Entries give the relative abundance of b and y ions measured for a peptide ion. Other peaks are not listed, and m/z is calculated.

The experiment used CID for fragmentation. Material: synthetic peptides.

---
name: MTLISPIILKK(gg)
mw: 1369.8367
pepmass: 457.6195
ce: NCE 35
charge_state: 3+
mz: [233.0954, 251.6710, 261.1557, 308.2130, 346.1795, 364.7551, 389.2507, 413.2815, 502.3347, 513.3395, 546.2956, 555.8514, 569.8815, 615.4188, 620.4054, 643.3484, 728.5029, 756.4324, 825.5557, 869.5165, 912.5877]
height: [320, 50, 90, 330, 100, 130, 250, 420, 600, 380, 60, 10, 1000, 670, 500, 190, 80, 250, 130, 50, 110]
annotation: ["b2", "y3(2+)", "y1", "y4(2+)", "b3", "y5(2+)", "y2", "y6(2+)", "y3", "y8(2+)", "b5", "b10(2+)", "y9(2+)", "y4", "y10(2+)", "b6", "y5", "b7", "y6", "b8", "y7"]

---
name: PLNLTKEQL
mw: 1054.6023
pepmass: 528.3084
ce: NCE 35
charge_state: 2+
mz: [211.1441, 260.1605, 325.1870, 389.2031, 398.7318, 423.2400, 438.2711, 462.7611, 479.7820, 517.2980, 539.3188, 618.3457, 667.4138, 731.4298, 796.4564, 845.4727, 924.5149, 958.5568]
height: [300, 30, 390, 60, 20, 10, 280, 950, 40, 180, 140, 580, 70, 260, 100, 1000, 100, 90]
annotation: ["b2", "y2", "b3", "y3", "b7(2+)", "y7(2+)", "b4", "b8(2+)", "y8(2+)", "y4", "b5", "y5", "b6", "y6", "b7", "y7", "b8", "y8"]

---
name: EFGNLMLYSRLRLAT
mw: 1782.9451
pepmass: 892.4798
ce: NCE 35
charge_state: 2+
mz: [448.1827, 460.2878, 546.8298, 561.2667, 573.3719, 612.3501, 668.8921, 692.3073, 725.9136, 729.4730, 740.8901, 754.4243, 797.4321, 805.3913, 816.5050, 827.9585, 832.9507, 968.4546, 979.5684, 1092.6523, 1211.5878, 1223.6929, 1324.6719]
height: [10, 40, 20, 30, 70, 30, 60, 30, 40, 20, 280, 110, 300, 30, 40, 1000, 600, 10, 40, 30, 70, 30, 30]
annotation: ["b4", "y4", "y9(2+)", "b5", "y5", "y10(2+)", "y11(2+)", "b6", "y12(2+)", "y6", "b12(2+)", "y13(2+)", "b13(2+)", "b7", "y7", "y14(2+)", "b14(2+)", "b8", "y8", "y9", "b10", "y10", "b11"]

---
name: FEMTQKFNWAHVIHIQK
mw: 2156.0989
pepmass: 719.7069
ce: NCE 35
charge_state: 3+
mz: [275.1714, 277.1183, 369.2371, 388.2554, 408.1588, 437.7665, 456.7178, 473.2851, 509.2065, 513.7393, 525.3143, 606.7789, 623.3462, 637.2650, 638.3984, 642.2975, 696.8804, 710.8270, 737.4669, 760.3612, 760.9279, 765.3600, 816.9032, 824.9572, 874.5258, 875.4810, 885.4327, 912.4284, 941.0012, 941.9747, 945.5629, 1006.0040, 1026.4713, 1131.6422, 1212.5507, 1283.5878]
height: [50, 160, 10, 80, 40, 130, 20, 60, 70, 40, 120, 800, 110, 130, 330, 100, 210, 1000, 190, 130, 230, 30, 130, 80, 250, 460, 320, 30, 560, 570, 80, 350, 50, 10, 40, 60]
annotation: ["y2", "b2", "y6(2+)", "y3", "b3", "y7(2+)", "b7(2+)", "y8(2+)", "b4", "b8(2+)", "y4", "b9(2+)", "y10(2+)", "b5", "y5", "b10(2+)", "y11(2+)", "b11(2+)", "y6", "b12(2+)", "y12(2+)", "b6", "b13(2+)", "y13(2+)", "y7", "y14(2+)", "b14(2+)", "b7", "y15(2+)", "b15(2+)", "y8", "b16(2+)", "b8", "y9", "b9", "b10"]

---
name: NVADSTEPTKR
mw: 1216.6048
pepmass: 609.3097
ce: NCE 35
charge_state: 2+
mz: [175.1190, 214.1186, 285.1557, 303.2139, 366.2060, 400.1827, 404.2616, 409.7220, 467.2354, 487.2147, 501.3144, 502.7540, 552.2882, 588.2624, 630.3569, 717.3050, 731.4046, 818.4366, 915.4054, 933.4636, 1004.5007, 1043.5004]
height: [20, 190, 150, 20, 20, 110, 20, 140, 120, 50, 510, 1000, 160, 20, 160, 50, 180, 500, 40, 430, 620, 20]
annotation: ["y1", "b2", "b3", "y2", "y6(2+)", "b4", "y3", "y7(2+)", "y8(2+)", "b5", "y4", "y9(2+)", "y10(2+)", "b6", "y5", "b7", "y6", "y7", "b9", "y8", "y9", "b10"]

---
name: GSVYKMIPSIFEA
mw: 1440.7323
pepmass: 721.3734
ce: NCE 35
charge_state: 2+
mz: [366.1660, 390.2097, 407.1925, 535.2875, 538.7941, 566.2820, 599.8124, 612.3283, 649.3467, 663.3348, 666.3279, 676.8496, 692.8627, 776.4189, 779.4120, 876.4648, 907.4594, 963.4968, 1035.5543, 1076.5809, 1198.6177, 1223.6493]
height: [60, 20, 10, 20, 20, 20, 10, 140, 20, 860, 60, 180, 670, 40, 1000, 40, 20, 20, 20, 200, 20, 80]
annotation: ["y3", "b7(2+)", "b4", "b5", "b10(2+)", "y5", "y10(2+)", "b11(2+)", "y11(2+)", "y6", "b6", "b12(2+)", "y12(2+)", "y7", "b7", "b8", "y8", "b9", "y9", "b10", "y10", "b11"]

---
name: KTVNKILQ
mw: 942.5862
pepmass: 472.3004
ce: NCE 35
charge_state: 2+
mz: [147.0764, 230.1499, 260.1605, 329.2183, 373.2445, 399.2658, 408.2529, 443.2613, 501.3395, 571.3562, 615.3824, 684.4403, 714.4509, 797.5244, 815.4985]
height: [280, 20, 130, 20, 20, 220, 30, 40, 30, 60, 100, 110, 220, 1000, 440]
annotation: ["y1", "b2", "y2", "b3", "y3", "b7(2+)", "y7(2+)", "b4", "y4", "b5", "y5", "b6", "y6", "b7", "y7"]

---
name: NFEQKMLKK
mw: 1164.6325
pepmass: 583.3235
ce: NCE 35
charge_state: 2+
mz: [260.1698, 275.2078, 388.2918, 389.6812, 391.1612, 446.2233, 452.7679, 510.2708, 519.3323, 526.3021, 647.4273, 775.4858, 778.3552, 891.4393, 904.5284, 1019.5342, 1051.5969]
height: [20, 200, 190, 40, 20, 100, 30, 250, 430, 1000, 180, 20, 250, 870, 30, 390, 20]
annotation: ["y4(2+)", "y2", "y3", "b6(2+)", "b3", "b7(2+)", "y7(2+)", "b8(2+)", "y4", "y8(2+)", "y5", "y6", "b6", "b7", "y7", "b8", "y8"]

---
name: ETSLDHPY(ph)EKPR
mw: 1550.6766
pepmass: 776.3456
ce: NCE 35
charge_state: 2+
mz: [272.1717, 390.6798, 400.2667, 431.2137, 435.1995, 503.7289, 512.1946, 529.3093, 546.2406, 561.2424, 617.7844, 661.3005, 683.2995, 689.2897, 711.8243, 869.3917, 1006.4506, 1023.3819, 1121.4775, 1152.4246, 1280.5195]
height: [80, 20, 210, 20, 160, 550, 20, 70, 70, 90, 50, 220, 220, 30, 390, 1000, 350, 40, 90, 60, 50]
annotation: ["y2", "b7(2+)", "y3", "b4", "y6(2+)", "y7(2+)", "b8(2+)", "y4", "b5", "y8(2+)", "y9(2+)", "y10(2+)", "b6", "b11(2+)", "y11(2+)", "y6", "y7", "b8", "y8", "b9", "b10"]

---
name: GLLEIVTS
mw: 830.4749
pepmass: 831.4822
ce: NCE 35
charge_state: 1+
mz: [284.1969, 413.2395, 419.2500, 526.3235, 548.2926, 625.3920, 661.3767, 726.4396]
height: [20, 80, 20, 320, 20, 1000, 20, 1000]
annotation: ["b3", "b4", "y4", "b5", "y5", "b6", "y6", "b7"]

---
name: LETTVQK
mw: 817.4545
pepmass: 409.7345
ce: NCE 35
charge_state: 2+
mz: [147.1128, 243.1339, 275.1714, 344.1816, 374.2398, 475.2875, 576.3351, 672.3563, 705.3777]
height: [24, 458, 12, 36, 24, 60, 1000, 24, 72]
annotation: ["y1", "b2", "y2", "b3", "y3", "y4", "y5", "b6", "y6"]

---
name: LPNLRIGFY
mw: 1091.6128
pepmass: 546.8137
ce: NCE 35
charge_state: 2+
mz: [182.0812, 211.1441, 325.1870, 329.1496, 386.1711, 438.2711, 441.7452, 456.2767, 490.2716, 499.2551, 594.3722, 655.3562, 707.4563, 764.4777, 768.4403, 882.4832, 911.5461, 979.5359]
height: [90, 30, 30, 40, 20, 20, 30, 90, 1000, 60, 100, 90, 50, 50, 40, 170, 100, 60]
annotation: ["y1", "b2", "b3", "y2", "y3", "b4", "y7(2+)", "b8(2+)", "y8(2+)", "y4", "b5", "y5", "b6", "b7", "y6", "y7", "b8", "y8"]

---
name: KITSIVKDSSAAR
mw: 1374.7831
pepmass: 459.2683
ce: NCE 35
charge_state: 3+
mz: [175.1190, 242.1863, 246.1561, 272.1787, 317.1932, 343.2340, 367.6932, 385.7604, 404.2252, 417.2274, 430.2660, 443.2738, 473.7694, 486.7899, 491.2572, 517.2855, 530.3058, 543.3501, 565.8244, 567.8093, 601.3430, 606.2842, 624.3513, 642.4185, 734.3792, 770.5134, 833.4476]
height: [20, 20, 20, 10, 30, 20, 140, 30, 80, 80, 50, 100, 50, 20, 160, 110, 30, 70, 30, 540, 20, 390, 1000, 110, 80, 30, 20]
annotation: ["y1", "b2", "y2", "b5(2+)", "y3", "b3", "y7(2+)", "b7(2+)", "y4", "y8(2+)", "b4", "b8(2+)", "y9(2+)", "b9(2+)", "y5", "y10(2+)", "b10(2+)", "b5", "b11(2+)", "y11(2+)", "b12(2+)", "y6", "y12(2+)", "b6", "y7", "b7", "y8"]